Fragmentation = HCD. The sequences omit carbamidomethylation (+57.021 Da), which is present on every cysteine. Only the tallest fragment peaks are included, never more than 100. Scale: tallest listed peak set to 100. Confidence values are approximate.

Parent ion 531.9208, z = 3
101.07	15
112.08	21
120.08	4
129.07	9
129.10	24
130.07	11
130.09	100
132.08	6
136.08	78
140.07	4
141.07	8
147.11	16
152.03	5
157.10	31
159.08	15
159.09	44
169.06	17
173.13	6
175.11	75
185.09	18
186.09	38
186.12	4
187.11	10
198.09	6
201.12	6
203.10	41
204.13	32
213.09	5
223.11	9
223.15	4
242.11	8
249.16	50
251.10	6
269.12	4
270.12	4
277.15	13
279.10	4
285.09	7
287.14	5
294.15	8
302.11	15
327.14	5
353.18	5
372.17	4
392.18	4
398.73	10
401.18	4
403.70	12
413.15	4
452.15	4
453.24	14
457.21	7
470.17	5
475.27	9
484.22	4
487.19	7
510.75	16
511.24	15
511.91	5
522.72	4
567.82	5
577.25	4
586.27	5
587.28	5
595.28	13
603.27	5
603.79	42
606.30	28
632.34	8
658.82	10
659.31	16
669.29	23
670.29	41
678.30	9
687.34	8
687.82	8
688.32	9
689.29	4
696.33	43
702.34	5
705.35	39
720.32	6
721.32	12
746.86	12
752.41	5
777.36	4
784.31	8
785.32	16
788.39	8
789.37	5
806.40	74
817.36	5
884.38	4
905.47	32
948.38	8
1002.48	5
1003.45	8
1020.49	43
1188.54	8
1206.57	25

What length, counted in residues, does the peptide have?
14 amino acid residues.

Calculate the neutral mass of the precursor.
1592.741 Da, where the mass equals 3 times (m/z − 1.00728).

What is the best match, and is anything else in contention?
TTGQWDVTTERDGK
Est. probability: 0.99

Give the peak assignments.
y1-NH3 130.09, a2 175.11, y7 806.40, immonium W 159.09, y12²⁺ 696.33, y9 1020.49, y10²⁺ 603.79, b2 203.10, y6 705.35, internal-GQ 186.09, y8 905.47, y2 204.13, y10 1206.57, y1-H2O 129.10, b2-H2O 185.09, y9²⁺ 510.75, y1 147.11, y11-NH3²⁺ 659.31, immonium Q 101.07, internal-TG 159.08, internal-WD 302.11, y8²⁺ 453.24, y10-NH3²⁺ 595.28, y7²⁺ 403.70, y2-NH3 187.11, y11-H2O²⁺ 658.82, y6-NH3 688.32, y4 475.27, y6-H2O 687.34, b3-H2O 242.11, internal-TG-H2O 141.07, y7-H2O 788.39, y12-NH3²⁺ 687.82, internal-GQWD 487.19, internal-VT-CO 173.13, internal-VT 201.12, internal-TGQ 287.14, y9-H2O 1002.48, y6²⁺ 353.18, y5-NH3 587.28, y7-NH3 789.37, internal-TGQ-H2O 269.12, y2-H2O 186.12, internal-GQW 372.17, internal-WDV 401.18, b6 689.29

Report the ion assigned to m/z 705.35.
Peak at m/z 705.35, assigned y6: the last 6 residues (TERDGK), charge 1+.

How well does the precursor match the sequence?
The theoretical value, m/z 531.9216, yields a relative error of -1.6 ppm.